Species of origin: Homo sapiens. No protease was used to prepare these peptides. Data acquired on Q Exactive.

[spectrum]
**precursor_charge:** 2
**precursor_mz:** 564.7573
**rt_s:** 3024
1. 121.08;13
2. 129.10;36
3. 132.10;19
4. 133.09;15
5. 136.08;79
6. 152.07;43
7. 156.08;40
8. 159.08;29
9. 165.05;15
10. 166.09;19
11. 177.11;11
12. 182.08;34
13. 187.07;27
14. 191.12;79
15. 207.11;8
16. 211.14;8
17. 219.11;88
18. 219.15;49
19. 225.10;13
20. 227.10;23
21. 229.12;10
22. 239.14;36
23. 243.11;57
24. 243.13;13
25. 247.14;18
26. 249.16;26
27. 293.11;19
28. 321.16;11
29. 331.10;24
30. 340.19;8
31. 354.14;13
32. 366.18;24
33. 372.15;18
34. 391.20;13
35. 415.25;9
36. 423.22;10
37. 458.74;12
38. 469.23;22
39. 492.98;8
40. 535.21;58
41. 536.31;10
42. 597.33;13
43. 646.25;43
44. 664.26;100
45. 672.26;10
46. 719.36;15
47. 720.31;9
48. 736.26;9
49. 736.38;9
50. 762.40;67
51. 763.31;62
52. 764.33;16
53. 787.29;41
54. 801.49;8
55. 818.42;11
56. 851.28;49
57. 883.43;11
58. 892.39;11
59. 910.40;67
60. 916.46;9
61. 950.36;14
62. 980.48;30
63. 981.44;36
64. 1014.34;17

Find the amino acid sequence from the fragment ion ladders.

Precursor neutral mass is 1127.500 Da (m/z 564.7573, charge state 2+).

The y series is read from the C-terminus and starts from water plus a proton (19.018):
y1 156.08: +137.06 = H
y2 243.11: +87.03 = S
y3 372.15: +129.04 = E
y4 535.21: +163.06 = Y
y5 664.26: +129.05 = E
y7 910.40: +246.14 = a gap that may be F + V (this step gives no order)
y8 981.44: +71.04 = A
The last y ion falls 147.07 short of MH+, which corresponds to F

Start at 1.007 (a proton) and follow the b series from the N-terminus:
b2 219.11: +218.10 = a gap that may be A + F (this step gives no order)
b3 366.18: +147.07 = F

The complement of y 664.26 lies 99.07 from b 366.18: V

Peptide match FAFVEYESH; calc. mass 1127.492 Da.

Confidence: 99%
Interpreted peaks:
| m/z | ion |
|---|---|
| 664.26 | y5 |
| 219.11 | b2 |
| 136.08 | immonium Y |
| 191.12 | a2 |
| 910.40 | y7 |
| 535.21 | y4 |
| 243.11 | y2 |
| 219.15 | internal FV-CO |
| 646.25 | y5-H2O |
| 156.08 | y1 |
| 981.44 | y8 |
| 366.18 | b3 |
| 293.11 | internal EY |
| 372.15 | y3 |
| 247.14 | internal FV |
| 354.14 | y3-H2O |
| 225.10 | y2-H2O |
| 892.39 | y7-H2O |
| 229.12 | internal VE |